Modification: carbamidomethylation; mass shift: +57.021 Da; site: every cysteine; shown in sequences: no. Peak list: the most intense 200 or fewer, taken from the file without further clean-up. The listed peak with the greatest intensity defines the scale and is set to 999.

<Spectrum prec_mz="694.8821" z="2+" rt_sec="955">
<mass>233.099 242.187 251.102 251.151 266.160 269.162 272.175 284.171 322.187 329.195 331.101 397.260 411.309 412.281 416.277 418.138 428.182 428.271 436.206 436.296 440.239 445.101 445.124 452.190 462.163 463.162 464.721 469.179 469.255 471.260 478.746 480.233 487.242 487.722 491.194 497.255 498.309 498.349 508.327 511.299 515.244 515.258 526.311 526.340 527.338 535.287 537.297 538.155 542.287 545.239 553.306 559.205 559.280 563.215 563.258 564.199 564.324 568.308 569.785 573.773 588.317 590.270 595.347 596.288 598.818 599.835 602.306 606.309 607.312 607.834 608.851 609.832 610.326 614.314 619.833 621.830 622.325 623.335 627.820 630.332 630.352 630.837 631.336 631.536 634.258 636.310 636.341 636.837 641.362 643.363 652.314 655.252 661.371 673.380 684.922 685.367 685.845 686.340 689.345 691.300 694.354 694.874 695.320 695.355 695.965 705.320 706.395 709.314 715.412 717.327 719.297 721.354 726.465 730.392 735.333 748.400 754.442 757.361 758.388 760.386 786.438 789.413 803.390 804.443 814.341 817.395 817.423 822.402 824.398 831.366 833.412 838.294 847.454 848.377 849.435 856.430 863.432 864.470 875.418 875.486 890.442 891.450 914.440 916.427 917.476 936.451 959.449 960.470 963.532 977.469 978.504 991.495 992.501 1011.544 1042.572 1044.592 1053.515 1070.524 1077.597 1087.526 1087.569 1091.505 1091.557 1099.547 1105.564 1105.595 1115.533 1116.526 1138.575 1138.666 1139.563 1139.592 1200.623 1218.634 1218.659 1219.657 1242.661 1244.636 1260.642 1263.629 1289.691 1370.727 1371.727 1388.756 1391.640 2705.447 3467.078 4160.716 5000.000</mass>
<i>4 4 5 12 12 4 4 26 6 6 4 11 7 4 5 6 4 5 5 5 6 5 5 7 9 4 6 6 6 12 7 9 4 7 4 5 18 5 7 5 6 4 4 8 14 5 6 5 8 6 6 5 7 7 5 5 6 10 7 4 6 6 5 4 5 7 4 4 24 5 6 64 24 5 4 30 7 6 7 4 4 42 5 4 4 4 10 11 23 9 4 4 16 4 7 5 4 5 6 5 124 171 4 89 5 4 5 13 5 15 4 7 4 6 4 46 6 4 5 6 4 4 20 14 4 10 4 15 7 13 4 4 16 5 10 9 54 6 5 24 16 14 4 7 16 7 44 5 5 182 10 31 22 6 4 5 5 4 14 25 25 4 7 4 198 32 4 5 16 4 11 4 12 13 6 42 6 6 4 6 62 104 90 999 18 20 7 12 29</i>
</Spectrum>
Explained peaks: prec (1388.76); y9 (1105.56); y8 (977.47); y10^2 (609.83); y11 (1289.69); y7 (863.43); y6 (748.40); y8-H2O (959.45); b10 (1105.60); b11^2 (621.83); y2 (284.17); b10-H2O (1087.57); b6 (641.36); y4 (498.31); y5 (661.37); a10 (1077.60); y10 (1218.63); y10-H2O (1200.62); y2-H2O (266.16); internal LKND (471.26); y3 (397.26); y11-NH3^2 (636.84); y11-H2O^2 (636.34); y8-H2O^2 (480.23); y5-H2O (643.36); b5 (526.34); b5-H2O (508.33); b11 (1242.66); b10^2 (553.31); y6-H2O (730.39)
Top candidate: VALKNDSYTLHK (firm, 99%)
Chemical formula: C62H101N17O19; Calculated mass: 1387.7460 Da; Precursor error: +2.7 ppm; Intensity explained: 52%; Cleavages seen: 11 of 11; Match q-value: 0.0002; Precursor neutral mass: 1387.750 Da; Residues the ladder does not order: none

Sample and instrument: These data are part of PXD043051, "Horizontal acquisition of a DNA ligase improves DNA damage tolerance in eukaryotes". Biological source: Adineta vaga. Sample details: material: whole animal soluble protein extract. Cleaved with trypsin. The mass spectrometer was timsTOF Pro.